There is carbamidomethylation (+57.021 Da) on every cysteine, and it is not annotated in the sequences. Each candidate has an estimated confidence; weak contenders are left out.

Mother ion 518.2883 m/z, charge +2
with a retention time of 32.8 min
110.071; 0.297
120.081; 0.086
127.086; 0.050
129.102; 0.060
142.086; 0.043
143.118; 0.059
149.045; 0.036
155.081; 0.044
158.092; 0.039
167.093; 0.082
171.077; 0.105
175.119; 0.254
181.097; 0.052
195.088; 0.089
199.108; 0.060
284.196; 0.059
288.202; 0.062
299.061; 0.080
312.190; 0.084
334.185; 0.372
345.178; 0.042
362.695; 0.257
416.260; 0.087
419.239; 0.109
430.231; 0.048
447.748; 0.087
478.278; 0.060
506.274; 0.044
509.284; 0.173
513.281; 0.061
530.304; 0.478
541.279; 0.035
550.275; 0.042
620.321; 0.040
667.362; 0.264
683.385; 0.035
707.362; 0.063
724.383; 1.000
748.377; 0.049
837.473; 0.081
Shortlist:
* [+27.9949]-LGLGHNQIR (0.90)
PTMs: formylation on the N-terminus; Chemical formula: C44H74N16O13; Monoisotopic mass: 1034.5621 Da; Precursor mass error: -0.1 ppm; Share of listed intensity explained: 86%; Cleavages seen: 8 of 8; Source protein: Biglycan (BGN, P21810); Residues: 258-266; Residues the ladder does not order: none
Peak labels: 724.383 -> y6; 530.304 -> y4; 334.185 -> y5^2+; 110.071 -> imm(H); 667.362 -> y5; 362.695 -> y6^2+; 175.119 -> y1; 509.284 -> precursor-H2O^2+; 419.239 -> y7^2+; 195.088 -> internal GH; 447.748 -> y8^2+; 416.260 -> y3; 312.190 -> b3; 167.093 -> internal GH-CO; 837.473 -> y7; 707.362 -> y6-NH3; 288.202 -> y2; 513.281 -> y4-NH3; 478.278 -> a5; 199.108 -> b2; 284.196 -> a3; 181.097 -> b2-H2O; 748.377 -> b7; 506.274 -> b5; 142.086 -> b1; 620.321 -> b6; 158.092 -> y1-NH3

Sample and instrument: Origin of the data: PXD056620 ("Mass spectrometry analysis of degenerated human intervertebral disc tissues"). Sample organism: Homo sapiens. Conditions of this sample: material: intervertebral disc; clinical group: degenerative disc disease. Protease used: trypsin. Spectra were recorded on Q Exactive HF using HCD fragmentation.